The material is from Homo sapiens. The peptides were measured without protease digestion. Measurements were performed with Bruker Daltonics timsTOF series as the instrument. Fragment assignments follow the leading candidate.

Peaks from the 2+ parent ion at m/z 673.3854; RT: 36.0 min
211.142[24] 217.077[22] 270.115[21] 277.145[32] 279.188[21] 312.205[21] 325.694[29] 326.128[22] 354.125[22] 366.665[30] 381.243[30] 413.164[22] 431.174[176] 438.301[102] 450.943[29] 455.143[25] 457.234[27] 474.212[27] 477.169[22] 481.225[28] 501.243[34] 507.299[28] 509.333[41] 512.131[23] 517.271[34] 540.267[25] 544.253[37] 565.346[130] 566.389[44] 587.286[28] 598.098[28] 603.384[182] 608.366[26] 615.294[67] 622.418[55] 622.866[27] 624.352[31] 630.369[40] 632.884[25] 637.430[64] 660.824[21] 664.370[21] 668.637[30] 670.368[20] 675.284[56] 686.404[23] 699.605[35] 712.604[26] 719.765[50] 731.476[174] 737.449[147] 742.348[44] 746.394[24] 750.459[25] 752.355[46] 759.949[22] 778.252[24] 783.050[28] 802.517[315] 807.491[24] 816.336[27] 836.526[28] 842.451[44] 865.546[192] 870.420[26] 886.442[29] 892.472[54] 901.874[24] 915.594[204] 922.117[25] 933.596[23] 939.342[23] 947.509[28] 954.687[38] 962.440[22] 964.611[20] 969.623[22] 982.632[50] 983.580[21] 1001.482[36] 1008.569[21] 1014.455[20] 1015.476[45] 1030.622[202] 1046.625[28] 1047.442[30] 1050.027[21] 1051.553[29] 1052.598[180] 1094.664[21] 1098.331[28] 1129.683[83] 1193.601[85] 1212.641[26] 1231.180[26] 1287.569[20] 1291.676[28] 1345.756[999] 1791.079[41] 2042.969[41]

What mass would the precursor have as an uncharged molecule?
With 1.00728 as the proton mass, (m/z − 1.00728) × 2 = 1344.756 Da.

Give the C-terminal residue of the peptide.
F = phenylalanine.

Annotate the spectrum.
mz,ion
603.384,y5
731.476,y6 +K
802.517,y7 +A
915.594,y8 +L
1030.622,y9 +D
1129.683,y10 +V
565.346,y10^2+
217.077,b2 +SE
431.174,b4 +VD
544.253,b5 +L
615.294,b6 +A
1052.598,b10
277.145,y2-NH3
507.299,y9-NH3^2+
413.164,b4-H2O
664.370,precursor-H2O^2+
1345.756,precursor
438.301,internal KPLV

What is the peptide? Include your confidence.
SEVDLAKPLVKF [0.99]

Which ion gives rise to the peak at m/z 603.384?
m/z 603.384 is assigned as y5, that is, the last 5 residues (PLVKF), charge 1+.

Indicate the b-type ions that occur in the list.
b2, b4, b5, b6 and b10.

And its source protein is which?
Programmed cell death 6-interacting protein (PDCD6IP, Q8WUM4), residues 13 to 24.

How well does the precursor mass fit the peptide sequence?
The expected m/z is 673.3899, making the error -6.7 ppm.